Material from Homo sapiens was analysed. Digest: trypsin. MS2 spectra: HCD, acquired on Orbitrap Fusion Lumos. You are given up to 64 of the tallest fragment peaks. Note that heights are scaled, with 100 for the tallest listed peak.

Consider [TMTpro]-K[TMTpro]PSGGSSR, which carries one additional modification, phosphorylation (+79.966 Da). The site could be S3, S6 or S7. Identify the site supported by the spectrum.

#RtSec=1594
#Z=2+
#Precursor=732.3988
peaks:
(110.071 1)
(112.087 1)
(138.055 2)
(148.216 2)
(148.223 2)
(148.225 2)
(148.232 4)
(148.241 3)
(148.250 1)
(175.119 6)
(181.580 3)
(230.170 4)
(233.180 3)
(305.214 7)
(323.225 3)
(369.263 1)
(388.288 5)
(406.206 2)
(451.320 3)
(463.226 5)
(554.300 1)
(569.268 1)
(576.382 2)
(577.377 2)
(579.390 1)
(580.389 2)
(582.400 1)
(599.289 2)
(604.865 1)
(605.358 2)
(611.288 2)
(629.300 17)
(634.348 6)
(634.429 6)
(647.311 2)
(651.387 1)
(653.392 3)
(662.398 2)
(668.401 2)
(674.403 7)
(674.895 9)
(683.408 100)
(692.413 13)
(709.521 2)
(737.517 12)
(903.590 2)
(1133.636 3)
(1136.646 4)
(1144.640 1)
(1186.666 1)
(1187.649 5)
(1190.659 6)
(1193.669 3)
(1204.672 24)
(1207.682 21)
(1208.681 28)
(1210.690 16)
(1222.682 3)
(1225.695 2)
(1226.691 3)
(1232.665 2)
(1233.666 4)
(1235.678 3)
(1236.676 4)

S3 fits y4 at 406.206 and y5 at 463.226; the alternative, S6, fails to. S3, not S7, is consistent with y4 at 406.206 and y5 at 463.226. The site turns out to be S3: [TMTpro]-K[TMTpro]PS[Phospho]GGSSR.

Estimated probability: 98%
Identified fragments: immonium R-NH3 at 112.087; y1 at 175.119; tag ion at 305.214; y4 at 406.206; y5 at 463.226; y7-H3PO4 at 629.300; p-H3PO4^2+ at 683.408; a1 at 709.521; b1 at 737.517; b3-H3PO4 at 903.590